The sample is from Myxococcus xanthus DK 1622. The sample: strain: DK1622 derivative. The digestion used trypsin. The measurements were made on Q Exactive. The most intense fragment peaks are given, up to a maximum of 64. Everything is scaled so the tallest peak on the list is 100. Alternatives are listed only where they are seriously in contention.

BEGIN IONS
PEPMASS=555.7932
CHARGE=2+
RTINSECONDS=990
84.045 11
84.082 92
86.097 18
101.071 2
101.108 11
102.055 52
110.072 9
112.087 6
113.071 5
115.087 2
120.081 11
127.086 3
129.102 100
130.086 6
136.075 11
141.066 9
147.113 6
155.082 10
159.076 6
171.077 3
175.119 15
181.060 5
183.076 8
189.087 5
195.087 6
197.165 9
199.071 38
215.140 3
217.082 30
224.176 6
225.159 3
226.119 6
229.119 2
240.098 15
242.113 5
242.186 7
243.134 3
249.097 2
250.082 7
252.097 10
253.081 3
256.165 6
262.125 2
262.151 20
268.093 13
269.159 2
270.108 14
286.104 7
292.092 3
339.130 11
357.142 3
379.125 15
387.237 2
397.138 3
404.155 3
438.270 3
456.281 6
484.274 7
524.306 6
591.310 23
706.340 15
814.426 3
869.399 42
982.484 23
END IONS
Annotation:
* 84.045 = Imm-E-18
* 84.082 = Imm-K-17
* 86.097 = Imm-L/I
* 101.108 = a_1
* 102.055 = Imm-E
* 112.087 = Imm-R-17
* 136.075 = Imm-Y
* 175.119 = y_1
* 224.176 = b_2-18
* 225.159 = b_2-17
* 242.186 = b_2
* 262.151 = y_2
* 387.237 = b_3-18
* 591.310 = y_5
* 706.340 = y_6
* 869.399 = y_7
* 982.484 = y_8
Sequences that fit: {"KLYDTVESR": 0.99}
Modified residues: none | Formula: C48H79N13O17 | Theoretical neutral mass: 1109.5717 Da | Mass error: +0.1 ppm | Share of listed intensity explained: 45% | Bond coverage: 6 of 8 | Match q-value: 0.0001 | Protein match: Transcriptional regulator (MXAN_5814, Q1D072) | Position in protein: 24-32 | Organism: Myxococcus xanthus | Measured neutral mass: 1109.572 Da